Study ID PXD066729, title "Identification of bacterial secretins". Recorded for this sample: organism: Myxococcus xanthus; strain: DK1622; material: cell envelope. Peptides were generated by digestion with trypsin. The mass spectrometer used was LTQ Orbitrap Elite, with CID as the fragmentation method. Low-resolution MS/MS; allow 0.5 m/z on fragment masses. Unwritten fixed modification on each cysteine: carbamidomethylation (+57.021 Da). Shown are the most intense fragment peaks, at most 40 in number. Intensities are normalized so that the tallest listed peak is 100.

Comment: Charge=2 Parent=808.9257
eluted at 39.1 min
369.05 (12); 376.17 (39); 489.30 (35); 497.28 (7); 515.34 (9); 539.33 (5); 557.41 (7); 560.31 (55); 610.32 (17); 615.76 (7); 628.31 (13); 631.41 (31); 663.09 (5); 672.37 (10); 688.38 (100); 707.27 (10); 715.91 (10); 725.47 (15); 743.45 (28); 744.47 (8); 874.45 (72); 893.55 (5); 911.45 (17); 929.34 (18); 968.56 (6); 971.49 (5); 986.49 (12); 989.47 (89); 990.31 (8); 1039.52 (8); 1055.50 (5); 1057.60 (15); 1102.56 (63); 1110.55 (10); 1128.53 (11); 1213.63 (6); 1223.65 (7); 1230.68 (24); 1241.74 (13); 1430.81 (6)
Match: SVSLQLDWGAAINSR (confidence 0.99)
Modifications: none
Precursor error: +3.1 ppm
Matched intensity: 93%
Bond coverage: 11 of 14
From protein: Outer membrane protein beta-barrel domain-containing protein (MXAN_5686, Q1D0J9)
Neutral mass: 1615.837 Da
Ions assigned:
369.05 (12) "?"; 376.17 (39) "y(3)"; 489.30 (35) "y(4)"; 497.28 (7) "b(5)-H2O"; 515.34 (9) "b(5)"; 539.33 (5) "?"; 557.41 (7) "?"; 560.31 (55) "y(5)"; 610.32 (17) "b(6)-H2O"; 615.76 (7) "y(11)++"; 628.31 (13) "b(6)"; 631.41 (31) "y(6)"; 663.09 (5) "?"; 672.37 (10) "y(12)++"; 688.38 (100) "y(7)"; 707.27 (10) "?"; 715.91 (10) "y(13)++"; 725.47 (15) "b(7)-H2O"; 743.45 (28) "b(7)"; 744.47 (8) "b(7) isotope"; 874.45 (72) "y(8)"; 893.55 (5) "?"; 911.45 (17) "b(8)-H2O"; 929.34 (18) "b(8)"; 968.56 (6) "b(9)-H2O"; 971.49 (5) "y(9)-H2O"; 986.49 (12) "b(9)"; 989.47 (89) "y(9)"; 990.31 (8) "y(9) isotope"; 1039.52 (8) "b(10)-H2O"; 1055.50 (5) "?"; 1057.60 (15) "b(10)"; 1102.56 (63) "y(10)"; 1110.55 (10) "b(11)-H2O"; 1128.53 (11) "b(11)"; 1213.63 (6) "?"; 1223.65 (7) "b(12)-H2O"; 1230.68 (24) "y(11)"; 1241.74 (13) "b(12)"; 1430.81 (6) "y(13)"